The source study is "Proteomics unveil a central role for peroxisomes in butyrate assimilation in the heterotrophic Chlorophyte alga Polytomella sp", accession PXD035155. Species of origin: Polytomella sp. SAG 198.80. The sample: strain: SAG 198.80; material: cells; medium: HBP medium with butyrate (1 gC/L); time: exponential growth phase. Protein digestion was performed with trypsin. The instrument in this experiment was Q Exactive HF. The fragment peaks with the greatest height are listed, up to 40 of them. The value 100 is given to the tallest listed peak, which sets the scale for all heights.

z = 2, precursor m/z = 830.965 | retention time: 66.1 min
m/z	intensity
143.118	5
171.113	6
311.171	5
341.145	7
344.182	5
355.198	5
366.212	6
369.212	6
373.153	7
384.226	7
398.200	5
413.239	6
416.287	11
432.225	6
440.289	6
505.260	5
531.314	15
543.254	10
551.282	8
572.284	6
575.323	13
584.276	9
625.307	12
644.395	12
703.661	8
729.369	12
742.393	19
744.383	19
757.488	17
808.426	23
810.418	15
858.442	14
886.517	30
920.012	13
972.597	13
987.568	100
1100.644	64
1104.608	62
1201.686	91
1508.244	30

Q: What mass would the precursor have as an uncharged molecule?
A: 1659.915 Da, obtained as 2 × (m/z − 1.00728).

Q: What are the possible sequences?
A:
#1 GLTGMTITELIDAVVK - 99%

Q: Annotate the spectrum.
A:
- 143.12: a2
- 171.11: b2
- 311.17: b4-18
- 344.18: internal-ITE
- 413.24: internal-LIDA
- 416.29: y4
- 531.31: y5
- 543.25: b6-18
- 644.40: y6
- 757.49: y7
- 886.52: y8
- 987.57: y9
- 1100.64: y10
- 1201.69: y11